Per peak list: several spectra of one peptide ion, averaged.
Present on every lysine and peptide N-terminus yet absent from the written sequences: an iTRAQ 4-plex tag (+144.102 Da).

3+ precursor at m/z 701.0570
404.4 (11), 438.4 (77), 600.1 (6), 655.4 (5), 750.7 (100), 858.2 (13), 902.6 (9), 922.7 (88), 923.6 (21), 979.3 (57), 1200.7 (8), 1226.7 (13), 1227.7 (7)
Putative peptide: IMNVLGEPIDERGEIK (0.90)
Monoisotopic mass: 2100.1493 Da | Matched intensity: 73% | Cleavages seen: 5 of 15 | Stretches of unproven order: M2-V4, L5-E7, P8-D10, E11-E14, I15-K16
Peak identities: y2 404.4; y6²⁺ 438.4; y9 1200.7; y12²⁺ 750.7; y15²⁺ 922.7; b10 1226.7; b10 M+1 1227.7

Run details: This sample is of Arabidopsis thaliana origin. Spectra were acquired by CID fragmentation. Expect fragment mass errors of up to 0.5 m/z.